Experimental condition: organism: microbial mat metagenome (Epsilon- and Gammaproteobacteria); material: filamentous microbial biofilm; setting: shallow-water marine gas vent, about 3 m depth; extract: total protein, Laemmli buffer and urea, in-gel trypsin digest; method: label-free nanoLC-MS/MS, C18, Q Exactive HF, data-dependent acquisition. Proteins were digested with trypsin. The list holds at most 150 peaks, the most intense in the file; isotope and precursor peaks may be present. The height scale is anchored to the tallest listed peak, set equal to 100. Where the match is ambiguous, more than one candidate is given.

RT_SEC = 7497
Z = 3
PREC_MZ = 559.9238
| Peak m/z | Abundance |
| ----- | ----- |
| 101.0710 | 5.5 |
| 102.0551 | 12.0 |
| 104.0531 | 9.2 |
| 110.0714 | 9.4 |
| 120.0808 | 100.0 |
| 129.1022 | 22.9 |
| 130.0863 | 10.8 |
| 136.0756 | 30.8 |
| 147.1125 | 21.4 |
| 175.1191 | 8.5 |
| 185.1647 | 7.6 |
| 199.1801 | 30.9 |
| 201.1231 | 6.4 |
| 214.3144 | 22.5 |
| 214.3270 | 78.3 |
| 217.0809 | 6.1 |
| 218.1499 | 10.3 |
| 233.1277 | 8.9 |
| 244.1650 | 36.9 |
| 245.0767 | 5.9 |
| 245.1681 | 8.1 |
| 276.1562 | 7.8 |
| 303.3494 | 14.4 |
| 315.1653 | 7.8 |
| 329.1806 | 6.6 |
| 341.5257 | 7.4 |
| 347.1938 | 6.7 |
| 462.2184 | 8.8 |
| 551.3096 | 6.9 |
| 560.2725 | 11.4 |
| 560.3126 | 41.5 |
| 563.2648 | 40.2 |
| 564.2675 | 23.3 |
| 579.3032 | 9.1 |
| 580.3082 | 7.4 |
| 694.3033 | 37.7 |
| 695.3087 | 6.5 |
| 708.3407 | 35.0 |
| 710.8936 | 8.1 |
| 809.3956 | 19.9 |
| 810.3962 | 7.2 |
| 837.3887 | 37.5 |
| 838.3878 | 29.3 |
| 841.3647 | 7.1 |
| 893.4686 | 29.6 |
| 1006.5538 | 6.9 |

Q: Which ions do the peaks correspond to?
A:
102.06 → imm E
104.05 → imm M
120.08 → imm F
129.10 → y1-H2O+
130.09 → y1-NH3+
147.11 → y1+
201.12 → y2-NH3+
217.08 → internal TD
218.15 → y2+
245.08 → internal DE
329.18 → y3-H2O+
347.19 → y3+
462.22 → y4+
551.31 → a5+
563.26 → y5+
564.27 → y5+ 13C
579.30 → b5+
694.30 → y6+
695.31 → y6+ 13C
708.34 → b6+
809.40 → a7+
810.40 → a7+ 13C
837.39 → b7+
838.39 → b7+ 13C
841.36 → y7+

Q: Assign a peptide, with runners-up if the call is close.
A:
  GRFAFEEFMTDEAK 0.99

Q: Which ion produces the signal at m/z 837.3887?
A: Identity of m/z 837.3887: b7+ - the first 7 residues (GRFAFEE), charge 1+.

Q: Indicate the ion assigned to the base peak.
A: At m/z 120.0808 the ion is imm F, which denotes the immonium ion of phenylalanine.

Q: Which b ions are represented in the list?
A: b5, b6 and b7.

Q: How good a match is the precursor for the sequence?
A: The expected m/z is 559.9241, making the error -0.5 ppm.